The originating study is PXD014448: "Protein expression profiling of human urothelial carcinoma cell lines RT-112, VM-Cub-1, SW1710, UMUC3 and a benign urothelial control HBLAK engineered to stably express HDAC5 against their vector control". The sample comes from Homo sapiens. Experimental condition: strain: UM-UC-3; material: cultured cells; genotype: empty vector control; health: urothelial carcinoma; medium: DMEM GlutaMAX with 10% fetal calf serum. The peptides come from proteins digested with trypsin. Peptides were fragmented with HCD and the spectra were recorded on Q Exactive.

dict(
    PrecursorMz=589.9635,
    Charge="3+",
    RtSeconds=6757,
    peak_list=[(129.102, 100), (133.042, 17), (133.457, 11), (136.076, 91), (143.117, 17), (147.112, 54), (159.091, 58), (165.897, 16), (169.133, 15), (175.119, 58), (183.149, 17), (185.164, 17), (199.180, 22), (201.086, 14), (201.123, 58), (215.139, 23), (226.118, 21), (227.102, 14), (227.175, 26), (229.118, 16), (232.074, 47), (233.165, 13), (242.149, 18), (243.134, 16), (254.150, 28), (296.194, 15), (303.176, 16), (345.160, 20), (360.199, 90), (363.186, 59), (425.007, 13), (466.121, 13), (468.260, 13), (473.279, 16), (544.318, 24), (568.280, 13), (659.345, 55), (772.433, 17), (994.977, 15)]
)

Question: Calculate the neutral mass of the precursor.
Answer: Taking the proton mass 1.00728 off the m/z and then multiplying by 3 gives 1766.869 Da.

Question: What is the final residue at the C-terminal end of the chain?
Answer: R = arginine.

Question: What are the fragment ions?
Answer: 175.119: y(1) +R | 303.176: y(3) +GA | 360.199: y(4) +G | 473.279: y(5) +I | 544.318: y(6) +A | 659.345: y(7) +D | 772.433: y(8) +I | 232.074: b(2) +AC[+57.0215] | 345.160: b(3) +L | 242.149: internal AIG | 133.042: immonium C(cam)

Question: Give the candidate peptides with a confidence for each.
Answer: AC[+57.0215]LIFFDEIDAIGGAR
Conf.: 99%
Next best: none

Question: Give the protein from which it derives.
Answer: 26S proteasome regulatory subunit 7 (PSMC2, P35998), residues 269 to 284.